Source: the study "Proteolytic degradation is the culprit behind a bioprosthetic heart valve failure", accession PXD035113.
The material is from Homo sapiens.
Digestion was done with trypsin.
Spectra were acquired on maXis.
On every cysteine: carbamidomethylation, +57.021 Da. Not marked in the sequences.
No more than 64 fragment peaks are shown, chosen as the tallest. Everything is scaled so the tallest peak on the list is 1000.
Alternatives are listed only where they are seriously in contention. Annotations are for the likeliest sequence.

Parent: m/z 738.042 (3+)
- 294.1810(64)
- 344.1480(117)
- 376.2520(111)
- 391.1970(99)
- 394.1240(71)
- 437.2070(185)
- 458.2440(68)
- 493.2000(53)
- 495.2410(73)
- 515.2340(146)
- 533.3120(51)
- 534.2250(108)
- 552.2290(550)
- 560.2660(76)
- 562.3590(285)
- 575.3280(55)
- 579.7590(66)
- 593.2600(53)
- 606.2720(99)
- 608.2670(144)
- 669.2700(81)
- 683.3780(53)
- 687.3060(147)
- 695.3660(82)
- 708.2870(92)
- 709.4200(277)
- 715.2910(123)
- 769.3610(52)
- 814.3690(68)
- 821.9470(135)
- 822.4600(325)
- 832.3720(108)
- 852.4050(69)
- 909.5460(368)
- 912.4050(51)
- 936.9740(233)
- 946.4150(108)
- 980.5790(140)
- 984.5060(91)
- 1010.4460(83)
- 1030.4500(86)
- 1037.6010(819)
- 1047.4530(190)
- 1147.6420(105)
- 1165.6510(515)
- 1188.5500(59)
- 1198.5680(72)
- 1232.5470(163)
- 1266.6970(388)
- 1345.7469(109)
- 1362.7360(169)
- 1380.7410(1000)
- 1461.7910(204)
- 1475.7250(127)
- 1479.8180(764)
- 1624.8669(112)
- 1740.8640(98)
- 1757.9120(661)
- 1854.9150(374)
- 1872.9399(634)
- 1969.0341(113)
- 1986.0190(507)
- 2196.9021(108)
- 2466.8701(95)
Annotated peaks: y3 = 376.2520, y5 = 562.3590, y6 = 709.4200, y8 = 909.5460, y9 = 980.5790, y10 = 1037.6010, y11 = 1165.6510, y12 = 1266.6970, y13 = 1380.7410, y14 = 1479.8180, y15 2+ = 821.9470, y16 = 1757.9120, y17 = 1872.9399, y17 2+ = 936.9740, y18 = 1986.0190, b7 = 832.3720, b8 = 946.4150, b9 = 1047.4530, b11 = 1232.5470, y11-H2O = 1147.6420, y13-H2O = 1362.7360, y14-H2O = 1461.7910, y15-H2O = 1624.8669, y16-NH3 = 1740.8640, y17-H2O = 1854.9150, y18-H2O 2+ = 984.5060, b4-H2O = 437.2070, b5-H2O = 552.2290, b6-H2O = 715.2910, b7-H2O = 814.3690, b9-NH3 = 1030.4500, LDD internal = 344.1480, DDY internal = 394.1240
Proposed peptide: EPLDDYVNTQGASLFSVTKK
Reliability: 99%
PTMs: none; Formula: C98H154N24O34; Theoretical neutral mass: 2211.1059 Da; Share of listed intensity explained: 77%; Bonds covered: 14 of 19; Protein's organism: Homo sapiens; Residues the ladder does not order: E1-P2, S13-L14, S16-V17, T18-K20